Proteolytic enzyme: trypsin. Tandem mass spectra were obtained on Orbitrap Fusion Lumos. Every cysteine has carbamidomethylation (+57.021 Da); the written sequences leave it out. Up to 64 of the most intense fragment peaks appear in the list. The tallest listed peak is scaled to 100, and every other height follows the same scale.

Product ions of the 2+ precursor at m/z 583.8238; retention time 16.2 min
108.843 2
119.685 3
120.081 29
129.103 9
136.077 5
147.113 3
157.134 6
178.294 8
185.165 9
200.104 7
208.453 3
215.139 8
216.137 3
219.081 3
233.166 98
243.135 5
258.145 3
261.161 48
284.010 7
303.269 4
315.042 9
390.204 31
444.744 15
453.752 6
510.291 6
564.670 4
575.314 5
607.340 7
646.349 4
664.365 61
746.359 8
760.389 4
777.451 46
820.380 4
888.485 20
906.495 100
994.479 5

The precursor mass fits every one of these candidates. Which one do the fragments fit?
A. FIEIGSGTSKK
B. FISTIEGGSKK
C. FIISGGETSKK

The answer is A. Match counts for b and y ions: 9 for A, 5 for B and 6 for C.

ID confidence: very strong
Interpreted peaks: immonium F 120.081, y_1-H2O 129.103, y_1 147.113, internal-IE-CO 215.139, internal-SK 216.137, a_2 233.166, internal-IE 243.135, internal-IGS 258.145, b_2 261.161, b_3 390.204, y_9-H2O^2 444.744, y_9^2 453.752, y_10^2 510.291, p-NH3^2 575.314, y_6 607.340, y_7-H2O 646.349, y_7 664.365, y_8 777.451, y_9-H2O 888.485, y_9 906.495